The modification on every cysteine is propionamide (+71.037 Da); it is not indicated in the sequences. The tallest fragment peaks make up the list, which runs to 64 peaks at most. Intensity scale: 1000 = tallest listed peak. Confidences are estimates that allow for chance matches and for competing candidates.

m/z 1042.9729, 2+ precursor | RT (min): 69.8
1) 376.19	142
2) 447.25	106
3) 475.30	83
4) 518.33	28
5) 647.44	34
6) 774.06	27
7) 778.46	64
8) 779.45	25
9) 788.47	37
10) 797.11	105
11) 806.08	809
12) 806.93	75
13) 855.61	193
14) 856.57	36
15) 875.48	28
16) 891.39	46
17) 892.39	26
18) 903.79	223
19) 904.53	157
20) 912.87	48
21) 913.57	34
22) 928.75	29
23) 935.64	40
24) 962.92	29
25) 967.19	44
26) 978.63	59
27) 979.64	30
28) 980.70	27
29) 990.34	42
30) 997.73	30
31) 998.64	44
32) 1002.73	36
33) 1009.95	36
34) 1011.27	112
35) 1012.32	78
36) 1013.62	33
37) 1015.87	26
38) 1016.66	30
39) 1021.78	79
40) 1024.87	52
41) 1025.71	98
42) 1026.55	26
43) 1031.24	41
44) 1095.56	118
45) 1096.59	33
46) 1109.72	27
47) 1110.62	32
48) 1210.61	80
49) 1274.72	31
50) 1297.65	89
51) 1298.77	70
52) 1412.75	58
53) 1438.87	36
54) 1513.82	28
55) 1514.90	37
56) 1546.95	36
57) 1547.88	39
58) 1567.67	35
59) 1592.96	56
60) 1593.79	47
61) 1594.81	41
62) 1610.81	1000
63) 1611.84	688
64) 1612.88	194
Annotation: 518.33 = y_4 | 647.44 = y_5 +E | 778.46 = y_6 +M | 891.39 = y_7 +I | 1095.56 = y_9 +GM[Oxidation] | 1210.61 = y_10 +D | 1297.65 = y_11 +S | 1412.75 = y_12 +D | 1513.82 = y_13 +T | 1610.81 = y_14 +P | 806.08 = y_14^2 | 855.61 = y_15^2 +V | 376.19 = b_3 +FID | 475.30 = b_4 +V | 788.47 = b_7 +PTD | 875.48 = b_8 +S | 1567.67 = b_14 | 797.11 = y_14-H2O^2 | 447.25 = a_4 | 779.45 = y_6 13C | 892.39 = y_7 13C | 1096.59 = y_9 13C | 1298.77 = y_11 13C | 1611.84 = y_14 13C
Call: FIDVPTDSDGM[Oxidation]IMEELEK
Chance of being right: 98%
Modifications: oxidation on M11; Chemical formula: C89H141N19O34S2; Calculated mass: 2083.9330 Da; Share of listed intensity explained: 64%; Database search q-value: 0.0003; Source protein: Aminotransferase (CD630_36640, Q181R8); Position in protein: 140-157; Neutral mass: 2083.931 Da; Stretches of unproven order: F1-D3, G10-M11, E15-K18

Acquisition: The sample was prepared from Clostridioides difficile 630. Cytosolic protein from sonicated cells, 14N sample mixed 1:1 with 15N heavy standard, SDS-PAGE with 10 gel slices, in-gel trypsin digestion, iRT peptides; nanoLC C18 80 min gradient, LTQ Orbitrap Velos Pro, top-20 DDA. Experimental condition: strain: 630Δerm; material: cells; extract: cytosolic protein fraction; medium: brain heart infusion (BHI) complex medium; time: late exponential phase; internal standard: 15N-labelled cells grown on 15N-CDCM. The digesting enzyme was trypsin. These are CID spectra acquired on LTQ Orbitrap Velos. Low-resolution MS/MS; allow 0.5 m/z on fragment masses.